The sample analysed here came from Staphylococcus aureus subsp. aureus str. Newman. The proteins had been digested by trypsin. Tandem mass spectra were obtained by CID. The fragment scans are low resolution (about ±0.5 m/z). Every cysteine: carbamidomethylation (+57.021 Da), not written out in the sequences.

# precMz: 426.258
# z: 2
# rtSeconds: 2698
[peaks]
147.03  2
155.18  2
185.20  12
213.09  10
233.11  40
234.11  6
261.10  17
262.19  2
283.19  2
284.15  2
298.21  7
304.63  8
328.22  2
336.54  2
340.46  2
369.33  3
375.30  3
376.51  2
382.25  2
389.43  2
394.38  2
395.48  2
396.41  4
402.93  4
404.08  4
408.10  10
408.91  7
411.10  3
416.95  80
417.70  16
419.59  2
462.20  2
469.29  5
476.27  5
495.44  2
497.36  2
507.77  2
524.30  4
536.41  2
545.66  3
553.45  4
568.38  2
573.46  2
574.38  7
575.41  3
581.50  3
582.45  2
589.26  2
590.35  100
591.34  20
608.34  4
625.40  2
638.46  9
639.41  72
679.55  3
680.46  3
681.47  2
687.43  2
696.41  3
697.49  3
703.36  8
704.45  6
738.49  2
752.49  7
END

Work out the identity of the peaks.
185.20 → a2
213.09 → b2
283.19 → y3
396.41 → y4
416.95 → precursor-H2O++
524.30 → y5
608.34 → b6-H2O
639.41 → y6
680.46 → b7-NH3
752.49 → y7

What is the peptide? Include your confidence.
VLDQLGAK(+8) [0.99]

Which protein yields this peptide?
Enoyl-[acyl-carrier-protein] reductase [NADPH] (NWMN_0881, A0A0H3K7V7), residues 27 to 34.

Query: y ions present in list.
y3, y4, y5, y6 and y7.